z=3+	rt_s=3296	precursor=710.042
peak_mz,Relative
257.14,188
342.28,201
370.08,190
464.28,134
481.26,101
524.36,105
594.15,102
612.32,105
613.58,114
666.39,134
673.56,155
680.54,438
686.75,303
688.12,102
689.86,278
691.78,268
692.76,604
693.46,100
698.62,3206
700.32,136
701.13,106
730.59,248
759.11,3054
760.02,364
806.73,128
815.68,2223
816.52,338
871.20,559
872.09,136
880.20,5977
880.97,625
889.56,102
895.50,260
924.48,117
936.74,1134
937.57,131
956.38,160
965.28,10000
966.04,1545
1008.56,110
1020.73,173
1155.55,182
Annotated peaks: 730.59 is y13 2+, 759.11 is y14 2+, 815.68 is y15 2+, 880.20 is y16 2+, 936.74 is y17 2+, 965.28 is y18 2+, 686.75 is y19 3+, 871.20 is y16-H2O 2+, 342.28 is a4
Suggested sequence: AQGIEIGNSLVEEDKLDVAK, 90%
Modifications: none
Formula: C91H154N24O34
Calculated mass: 2127.1059 Da
Bond coverage: 7 of 19
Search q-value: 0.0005

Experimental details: Digest: trypsin. Precursors were fragmented using CID; instrument: LTQ Orbitrap Velos. Low-resolution MS/MS; allow 0.5 m/z on fragment masses.